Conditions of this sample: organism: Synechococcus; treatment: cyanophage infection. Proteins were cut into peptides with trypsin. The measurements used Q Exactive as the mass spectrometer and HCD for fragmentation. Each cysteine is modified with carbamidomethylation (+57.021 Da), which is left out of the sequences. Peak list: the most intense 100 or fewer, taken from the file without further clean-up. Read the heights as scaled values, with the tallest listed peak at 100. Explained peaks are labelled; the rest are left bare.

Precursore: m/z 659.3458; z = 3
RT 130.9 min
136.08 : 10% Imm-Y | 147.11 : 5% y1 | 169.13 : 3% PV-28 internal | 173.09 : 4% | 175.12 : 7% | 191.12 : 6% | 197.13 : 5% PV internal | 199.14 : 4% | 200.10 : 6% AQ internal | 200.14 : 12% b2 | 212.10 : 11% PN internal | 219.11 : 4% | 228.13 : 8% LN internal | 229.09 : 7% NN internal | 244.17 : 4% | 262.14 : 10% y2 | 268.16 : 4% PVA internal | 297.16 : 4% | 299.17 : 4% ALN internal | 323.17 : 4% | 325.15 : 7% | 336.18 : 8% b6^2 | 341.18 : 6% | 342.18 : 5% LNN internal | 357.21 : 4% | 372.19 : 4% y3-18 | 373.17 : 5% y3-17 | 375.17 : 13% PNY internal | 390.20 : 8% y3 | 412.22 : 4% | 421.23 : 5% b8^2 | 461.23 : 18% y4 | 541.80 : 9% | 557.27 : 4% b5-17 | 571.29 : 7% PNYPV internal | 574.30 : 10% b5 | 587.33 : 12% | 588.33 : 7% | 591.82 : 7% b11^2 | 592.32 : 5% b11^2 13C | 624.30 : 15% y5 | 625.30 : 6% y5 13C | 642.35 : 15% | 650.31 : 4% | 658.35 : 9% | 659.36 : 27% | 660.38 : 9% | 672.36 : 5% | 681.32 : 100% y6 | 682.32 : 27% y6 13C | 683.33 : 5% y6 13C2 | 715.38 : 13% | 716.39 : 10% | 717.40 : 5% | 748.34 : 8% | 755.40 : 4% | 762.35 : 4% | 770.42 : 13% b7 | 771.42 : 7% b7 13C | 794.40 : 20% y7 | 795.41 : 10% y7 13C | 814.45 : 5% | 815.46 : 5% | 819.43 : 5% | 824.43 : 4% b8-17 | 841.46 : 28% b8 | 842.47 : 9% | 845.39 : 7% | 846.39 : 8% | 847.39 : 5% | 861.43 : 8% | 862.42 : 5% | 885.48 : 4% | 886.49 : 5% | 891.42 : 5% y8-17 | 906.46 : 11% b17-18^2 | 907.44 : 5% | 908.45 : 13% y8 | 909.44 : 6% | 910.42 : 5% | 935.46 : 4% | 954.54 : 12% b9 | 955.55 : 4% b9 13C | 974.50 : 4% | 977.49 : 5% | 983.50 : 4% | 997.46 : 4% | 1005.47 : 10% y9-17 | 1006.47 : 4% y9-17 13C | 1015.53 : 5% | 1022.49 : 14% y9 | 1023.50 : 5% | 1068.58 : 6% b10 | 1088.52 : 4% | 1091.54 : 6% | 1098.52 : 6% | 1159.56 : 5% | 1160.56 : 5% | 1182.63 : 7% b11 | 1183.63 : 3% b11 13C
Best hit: AKPNYPVALNNLGYAQDK
Reliability: very strong
Modified residues: none
Chemical formula: C89H138N24O27
Monoisotopic mass: 1975.0163 Da
Error: -0.4 ppm
Share of listed intensity explained: 60%
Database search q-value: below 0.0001
Observed mass: 1975.016 Da